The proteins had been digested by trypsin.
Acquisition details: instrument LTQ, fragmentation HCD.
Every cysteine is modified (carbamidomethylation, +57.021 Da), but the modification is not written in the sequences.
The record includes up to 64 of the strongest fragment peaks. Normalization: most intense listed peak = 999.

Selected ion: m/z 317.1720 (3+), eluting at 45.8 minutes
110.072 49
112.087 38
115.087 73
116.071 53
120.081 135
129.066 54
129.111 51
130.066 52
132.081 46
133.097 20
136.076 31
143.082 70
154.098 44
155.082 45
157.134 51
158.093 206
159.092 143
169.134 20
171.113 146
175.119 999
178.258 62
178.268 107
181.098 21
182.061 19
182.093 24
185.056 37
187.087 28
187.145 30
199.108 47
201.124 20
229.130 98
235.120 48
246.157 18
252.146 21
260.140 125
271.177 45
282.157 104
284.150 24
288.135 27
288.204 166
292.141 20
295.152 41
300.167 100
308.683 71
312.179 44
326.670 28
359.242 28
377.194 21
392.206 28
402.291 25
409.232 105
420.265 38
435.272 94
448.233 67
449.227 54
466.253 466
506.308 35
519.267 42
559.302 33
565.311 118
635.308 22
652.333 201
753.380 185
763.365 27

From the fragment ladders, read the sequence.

For the precursor at m/z 317.1720 in charge state 3+, the neutral mass is 948.494 Da.

We read the y series from the C-terminus, starting from water plus a proton (19.018):
y1 175.119: +156.101 = R
y2 312.179: +137.060 = H
y3 409.232: +97.053 = P
y4 466.253: +57.021 = G
y5 652.333: +186.080 = W
y6 753.380: +101.047 = T
Final y -> MH+: 196.12 = a gap (could be P + V, in either order)

What the steps support is [196.12 Da]TWGPHR; they leave the rest open.

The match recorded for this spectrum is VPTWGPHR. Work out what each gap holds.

VP weighs 196.121, for the gap of 196.12.
The whole peptide comes to 948.493 Da, against 948.494 measured.

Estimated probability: 0.99
Identified fragments: Imm-H 110.072, Imm-R-NH3 112.087, int(GP) 155.082, y1-NH3+ 158.093, Imm-W 159.092, a2+ 169.134, int(PT-CO) 171.113, y1+ 175.119, int(PT-H2O) 181.098, int(PT) 199.108, int(PH) 235.120, int(TW-CO) 260.140, y7+++ 284.150, int(TW) 288.135, int(GPH) 292.141, y2-NH3+ 295.152, y2+ 312.179, y5++ 326.670, y6++ 377.194, y3-NH3+ 392.206, y3+ 409.232, y4-NH3+ 449.227, y4+ 466.253, y5-NH3+ 635.308, y5+ 652.333, y6+ 753.380